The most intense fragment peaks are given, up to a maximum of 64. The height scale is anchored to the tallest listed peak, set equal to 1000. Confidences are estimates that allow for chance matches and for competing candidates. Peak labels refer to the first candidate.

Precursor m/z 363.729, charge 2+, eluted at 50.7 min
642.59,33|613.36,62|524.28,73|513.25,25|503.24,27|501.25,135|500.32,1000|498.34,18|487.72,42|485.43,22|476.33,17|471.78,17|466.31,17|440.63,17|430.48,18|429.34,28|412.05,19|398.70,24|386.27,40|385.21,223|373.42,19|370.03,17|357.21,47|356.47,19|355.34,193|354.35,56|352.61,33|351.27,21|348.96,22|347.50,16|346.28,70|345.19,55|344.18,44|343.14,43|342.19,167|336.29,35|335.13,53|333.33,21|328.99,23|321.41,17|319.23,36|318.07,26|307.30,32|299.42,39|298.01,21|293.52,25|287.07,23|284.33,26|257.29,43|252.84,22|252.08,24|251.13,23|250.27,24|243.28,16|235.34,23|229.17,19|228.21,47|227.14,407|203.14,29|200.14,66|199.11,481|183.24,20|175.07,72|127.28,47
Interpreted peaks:
429.34 y5
500.32 y6 +A
613.36 y7 +L
227.14 b2 +LL
199.11 a2
501.25 y6 isotope
Match: LLAGGPAK (95%)
Mods: none; Chemical formula: C33H59N9O9; Monoisotopic mass: 725.4436 Da; Intensity explained: 48%; Protein: E3 ubiquitin-protein transferase RMND5B (RMND5B, Q96G75); Location: 204-211; Measured neutral mass: 725.443 Da

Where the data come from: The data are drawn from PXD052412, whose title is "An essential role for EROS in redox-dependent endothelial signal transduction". Organism of origin: Homo sapiens. Recorded for this sample: strain: HUVEC; material: cells. The peptides come from proteins digested with trypsin. The instrument in this experiment was LTQ Orbitrap Elite; ions were fragmented by CID. The fragment scans are low resolution (about ±0.5 m/z).